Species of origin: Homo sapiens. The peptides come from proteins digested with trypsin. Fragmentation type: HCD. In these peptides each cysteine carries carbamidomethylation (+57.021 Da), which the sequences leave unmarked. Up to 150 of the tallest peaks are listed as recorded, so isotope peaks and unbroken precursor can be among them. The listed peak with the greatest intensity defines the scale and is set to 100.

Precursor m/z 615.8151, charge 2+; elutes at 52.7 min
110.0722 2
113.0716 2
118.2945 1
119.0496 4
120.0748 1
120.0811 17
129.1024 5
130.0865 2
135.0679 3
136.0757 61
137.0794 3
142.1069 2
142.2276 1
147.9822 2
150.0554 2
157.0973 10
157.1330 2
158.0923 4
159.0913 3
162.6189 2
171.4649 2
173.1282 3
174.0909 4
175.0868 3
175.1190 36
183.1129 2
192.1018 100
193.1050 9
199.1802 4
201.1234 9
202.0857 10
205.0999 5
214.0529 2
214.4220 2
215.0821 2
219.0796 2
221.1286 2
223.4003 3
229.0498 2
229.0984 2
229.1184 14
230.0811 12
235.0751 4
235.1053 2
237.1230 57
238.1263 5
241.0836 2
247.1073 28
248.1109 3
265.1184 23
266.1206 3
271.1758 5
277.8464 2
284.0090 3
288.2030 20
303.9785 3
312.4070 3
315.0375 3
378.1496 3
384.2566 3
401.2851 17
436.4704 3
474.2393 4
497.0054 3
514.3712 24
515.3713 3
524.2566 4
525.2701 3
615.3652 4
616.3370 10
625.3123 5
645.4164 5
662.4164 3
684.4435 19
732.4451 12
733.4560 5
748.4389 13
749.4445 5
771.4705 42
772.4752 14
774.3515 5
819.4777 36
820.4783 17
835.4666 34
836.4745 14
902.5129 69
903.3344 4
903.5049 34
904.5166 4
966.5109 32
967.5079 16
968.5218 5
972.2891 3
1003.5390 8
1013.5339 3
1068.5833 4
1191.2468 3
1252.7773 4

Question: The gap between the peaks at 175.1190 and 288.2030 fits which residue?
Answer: A difference of 113.0840 is observed; it matches leucine or isoleucine (L/I), residue mass 113.0841.

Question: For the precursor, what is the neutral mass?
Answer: From (m/z − 1.00728) × 2 we get 1229.616 Da.

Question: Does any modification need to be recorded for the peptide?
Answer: Yes. To report: oxidation on M3.

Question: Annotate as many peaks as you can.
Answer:
- 175.1190: y1 +R
- 288.2030: y2 +L
- 401.2851: y3 +L
- 514.3712: y4 +L
- 645.4164: y5 +M
- 732.4451: y6 +S
- 819.4777: y7 +S
- 966.5109: y8 +M[Oxidation]
- 265.1184: b2 +YT
- 158.0923: y1-NH3
- 271.1758: y2-NH3
- 384.2566: y3-NH3
- 902.5129: y8-CH4SO
- 247.1073: b2-H2O
- 237.1230: a2
- 219.0796: internal SM
- 235.0751: internal M[Oxidation]S
- 136.0757: Y immonium
- 137.0794: Y immonium M+1
- 238.1263: a2 M+1
- 248.1109: b2-H2O M+1
- 266.1206: b2 M+1
- 515.3713: y4 M+1
- 820.4783: y7 M+1
- 967.5079: y8 M+1

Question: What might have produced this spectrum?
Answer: YTM[Oxidation]SSMLLLR - fairly confident, 95%; or YTMSSM[Oxidation]LLLR - doubtful, 5%
The fragments leave the site open.

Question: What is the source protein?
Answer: Ligand-gated cation channel ZACN (ZACN, Q401N2), residues 79 to 88.